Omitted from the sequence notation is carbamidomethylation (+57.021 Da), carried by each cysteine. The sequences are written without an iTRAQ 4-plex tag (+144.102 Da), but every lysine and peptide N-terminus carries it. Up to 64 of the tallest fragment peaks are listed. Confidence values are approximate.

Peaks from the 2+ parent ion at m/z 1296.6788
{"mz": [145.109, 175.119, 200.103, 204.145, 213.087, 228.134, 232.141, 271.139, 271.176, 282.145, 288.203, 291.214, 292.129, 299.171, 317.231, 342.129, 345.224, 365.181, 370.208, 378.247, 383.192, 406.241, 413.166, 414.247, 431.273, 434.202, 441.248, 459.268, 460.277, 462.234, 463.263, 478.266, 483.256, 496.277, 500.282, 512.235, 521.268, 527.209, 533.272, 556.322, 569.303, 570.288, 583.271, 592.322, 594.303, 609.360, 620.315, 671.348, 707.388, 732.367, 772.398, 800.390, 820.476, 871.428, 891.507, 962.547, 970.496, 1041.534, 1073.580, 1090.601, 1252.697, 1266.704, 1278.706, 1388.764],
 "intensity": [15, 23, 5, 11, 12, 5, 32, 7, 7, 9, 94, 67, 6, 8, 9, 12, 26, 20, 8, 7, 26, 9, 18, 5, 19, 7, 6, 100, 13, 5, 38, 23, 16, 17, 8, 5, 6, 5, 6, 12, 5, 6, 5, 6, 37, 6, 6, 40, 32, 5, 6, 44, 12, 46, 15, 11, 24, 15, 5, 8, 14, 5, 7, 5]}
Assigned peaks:
y1: 291.214
y2: 406.241
y3: 463.263
y4: 594.303
y5: 707.388
y6: 820.476
y7: 891.507
y8: 962.547
y9: 1090.601
y13: 1388.764
b1: 232.141
b2: 345.224
b3: 459.268
b4: 556.322
b5: 671.348
b6: 800.390
b7: 871.428
b8: 970.496
b9: 1041.534
y9-NH3: 1073.580
a1: 204.145
a2: 317.231
a3: 431.273
a6: 772.398
int QA: 200.103
int PD: 213.087
int IN: 228.134
int QAA: 271.139
int AYG: 292.129
int AVQ: 299.171
int PDE: 342.129
int AAVQ: 370.208
int PDEA: 413.166
int PDEAV: 512.235
int PDEAVA: 583.271
cleaved tag: 145.109
Top hit: SINPDEAVAYGAAVQAAILMGDK
Match probability: 0.99
Alternatives: none close
PTMs: only the fixed ones; Monoisotopic mass: 2591.3509 Da; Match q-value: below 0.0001; Observed mass: 2591.343 Da; Residues the ladder does not order: G11-V14

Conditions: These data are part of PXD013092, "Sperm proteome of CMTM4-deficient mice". Sampled organism(s): Mus musculus. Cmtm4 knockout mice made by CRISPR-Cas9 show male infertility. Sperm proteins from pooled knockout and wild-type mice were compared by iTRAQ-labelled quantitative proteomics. Experimental condition: material: sperm; itraq mix: Cmtm4 knockout and wild type. The protease used was trypsin. Spectra were acquired on Q Exactive.